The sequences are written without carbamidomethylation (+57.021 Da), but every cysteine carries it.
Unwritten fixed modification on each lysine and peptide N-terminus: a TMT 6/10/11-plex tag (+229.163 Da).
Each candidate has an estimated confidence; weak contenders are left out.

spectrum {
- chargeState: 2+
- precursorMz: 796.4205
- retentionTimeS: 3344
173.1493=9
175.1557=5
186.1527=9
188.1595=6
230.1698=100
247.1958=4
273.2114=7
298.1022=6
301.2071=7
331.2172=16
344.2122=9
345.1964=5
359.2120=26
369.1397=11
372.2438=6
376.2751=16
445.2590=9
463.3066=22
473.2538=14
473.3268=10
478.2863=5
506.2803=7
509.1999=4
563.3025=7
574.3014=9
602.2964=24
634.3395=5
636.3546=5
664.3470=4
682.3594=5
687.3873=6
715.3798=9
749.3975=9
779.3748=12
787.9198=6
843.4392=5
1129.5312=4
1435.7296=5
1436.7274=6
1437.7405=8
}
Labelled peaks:
  230.17 whole tag
  344.21 b1
  376.28 y1
  445.26 a2
  463.31 y2
  473.25 b2
  574.30 a3
  602.30 b3
  687.39 a4
  715.38 b4
  749.40 y5
  843.44 b5
  1129.53 b8
Call: NEELQGNDSK (0.99)
Modifications: only the fixed ones
Calculated mass: 1590.8255 Da
Precursor mass error: +0.6 ppm
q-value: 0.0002
Protein match: Zinc finger MYM-type protein 2 (ZMYM2, Q9UBW7)
Protein positions: 89-98
Species: Homo sapiens

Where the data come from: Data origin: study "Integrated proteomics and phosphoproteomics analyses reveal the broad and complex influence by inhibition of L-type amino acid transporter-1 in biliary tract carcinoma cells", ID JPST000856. Sample from Homo sapiens. Experimental condition: strain: KKU-055; material: biliary tract cancer cells; extract: whole proteome. Enzyme used for proteolysis: trypsin. The peptides were measured on Q Exactive.